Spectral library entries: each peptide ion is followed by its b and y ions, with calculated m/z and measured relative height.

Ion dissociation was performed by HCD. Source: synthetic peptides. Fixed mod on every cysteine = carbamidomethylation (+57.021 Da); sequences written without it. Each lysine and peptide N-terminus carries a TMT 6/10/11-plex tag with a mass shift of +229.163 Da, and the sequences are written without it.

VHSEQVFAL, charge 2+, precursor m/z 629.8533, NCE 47
132.102;190(y1)  203.139;140(y2)  329.239;1000(b1)  341.690;770(b4^2)
350.207;570(y3)  405.719;670(b5^2)  466.298;880(b2)  553.330;310(b3)
682.372;570(b4)  810.431;180(b5)  909.499;10(b6)

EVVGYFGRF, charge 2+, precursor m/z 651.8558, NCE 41
166.086;70(y1)  322.187;40(y2)  345.174;30(y5^2)  359.213;770(b1)
379.209;90(y3)  458.281;530(b2)  526.277;60(y4)  557.350;310(b3)
569.316;70(b8^2)  614.371;1000(b4)  689.341;30(y5)  746.362;180(y6)
777.434;490(b5)  845.430;150(y7)  924.503;90(b6)  944.499;200(y8)
981.524;110(b7)

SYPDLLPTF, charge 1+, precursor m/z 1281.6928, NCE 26
317.202;20(b1)  364.187;30(y3)  480.266;110(b2)  692.345;240(b4)
802.435;50(y7)  805.429;330(b5)  918.513;1000(b6)  965.498;20(y8)
1015.566;20(b7)  1116.614;50(b8)

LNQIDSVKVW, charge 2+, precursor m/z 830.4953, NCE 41
205.097;30(y1)  343.254;530(b1)  457.297;540(b2)  585.356;770(b3)
661.423;450(y3)  678.916;360(b8^2)  698.440;240(b4)  728.450;60(b9^2)
760.492;90(y4)  813.467;1000(b5)  847.524;340(y5)  900.499;620(b6)
962.551;180(y6)  999.567;330(b7)  1075.635;70(y7)  1203.693;100(y8)
1317.736;80(y9)

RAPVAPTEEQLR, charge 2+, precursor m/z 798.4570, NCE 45
175.119;1000(y1)  288.203;100(y2)  386.271;570(b1)  411.263;50(b6^2)
416.262;250(y3)  457.308;70(b2)  461.787;120(b7^2)  526.309;200(b8^2)
545.304;230(y4)  590.830;130(b9^2)  653.430;100(b4)  674.347;50(y5)
724.467;150(b5)  775.394;50(y6)  872.447;210(y7)  943.484;130(y8)
1042.553;70(y9)  1051.610;110(b8)  1139.605;300(y10)  1180.652;100(b9)
1210.643;210(y11)

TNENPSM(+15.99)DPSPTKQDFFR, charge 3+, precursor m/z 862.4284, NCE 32
175.119;40(y1)  331.218;20(b1)  445.261;10(b2)  469.256;120(y3)
574.303;40(b3)  634.353;80(y8^2)  677.869;10(y9^2)  688.346;100(b4)
726.396;1000(y10^2)  857.427;40(y12^2)  872.431;10(b6)  1059.015;20(b15^2)
1134.494;90(b8)

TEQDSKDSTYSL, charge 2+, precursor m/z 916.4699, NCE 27
331.218;70(b1)  460.260;120(b2)  574.322;70(b6^2)  588.319;50(b3)
631.835;1000(b7^2)  675.351;130(b8^2)  703.346;420(b4)  725.875;240(b9^2)
790.378;10(b5)  807.407;530(b10^2)  850.923;450(b11^2)  1042.562;10(y7)
1129.594;290(y8)  1244.621;30(y9)  1372.679;40(y10)  1501.722;20(y11)

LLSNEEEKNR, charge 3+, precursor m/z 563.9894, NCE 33
175.119;430(y1)  289.162;120(y2)  323.714;420(y3^2)  343.254;440(b1)
388.235;660(y4^2)  452.756;1000(y5^2)  456.338;360(b2)  517.277;100(y6^2)
574.299;80(y7^2)  617.815;370(y8^2)  657.413;260(b4)  674.357;740(y9^2)
701.403;370(b8^2)  758.425;790(b9^2)  786.456;430(b5)  915.498;160(b6)
1044.541;70(b7)

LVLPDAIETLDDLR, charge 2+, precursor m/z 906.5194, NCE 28
175.119;90(y1)  288.203;1000(y2)  343.254;350(b1)  403.230;220(y3)
442.323;520(b2)  518.257;30(y4)  555.407;760(b3)  629.320;20(y11^2)
631.341;20(y5)  732.389;100(y6)  767.486;270(b5)  838.524;80(b6)
861.431;20(y7)  951.608;80(b7)  974.515;30(y8)  1045.552;260(y9)
1080.650;80(b8)  1160.579;30(y10)  1181.698;30(b9)  1257.632;560(y11)
1370.716;190(y12)  1409.809;100(b11)  1469.785;150(y13)  1524.836;270(b12)
1637.920;20(b13)